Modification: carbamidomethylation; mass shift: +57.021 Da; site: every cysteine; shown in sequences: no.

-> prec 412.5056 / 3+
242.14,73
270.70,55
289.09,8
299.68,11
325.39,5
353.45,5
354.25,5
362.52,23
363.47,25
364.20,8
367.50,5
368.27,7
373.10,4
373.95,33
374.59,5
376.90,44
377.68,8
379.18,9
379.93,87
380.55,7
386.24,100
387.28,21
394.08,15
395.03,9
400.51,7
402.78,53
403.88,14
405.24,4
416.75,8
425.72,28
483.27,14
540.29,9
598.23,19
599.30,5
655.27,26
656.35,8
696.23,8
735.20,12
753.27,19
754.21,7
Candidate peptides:
1. GGLS(ph)DGEGPPGGR (high)
Mods: phosphorylation on S4; Elemental formula: C46H75N16O22P; Mass error: -2.4 ppm; Bond coverage: 4 of 12; From protein: Synaptic vesicle glycoprotein 2A (Sv2a, Q9JIS5); Residues: 124-136; Species: Mus musculus; Observed mass: 1234.495 Da; Residues whose order the peaks leave open: G1-E7, G11-R13
Marked peaks: 386.24: y(4); 379.93: precursor-H3PO4³⁺; 242.14: y(5)²⁺; 270.70: y(6)²⁺; 376.90: b(9)-H3PO4²⁺ or b(8)²⁺; 655.27: b(8)-H3PO4; 387.28: y(4) 13C; 753.27: b(8); 598.23: b(7)-H3PO4; 483.27: y(5); 735.20: b(8)-H2O; 299.68: b(7)-H3PO4²⁺; 540.29: y(6); 696.23: b(7); 289.09: y(3); 416.75: b(9)-H2O²⁺; 656.35: b(8)-H3PO4 13C; 754.21: b(8) 13C; 599.30: b(7)-H3PO4 13C

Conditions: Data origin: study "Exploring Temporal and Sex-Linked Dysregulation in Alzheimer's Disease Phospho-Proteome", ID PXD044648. Organism(s): Mus musculus. The protein sample was treated with trypsin for digestion. Mass spectrometer LTQ Orbitrap Elite, fragmentation CID. The fragment scans are low resolution (about ±0.5 m/z).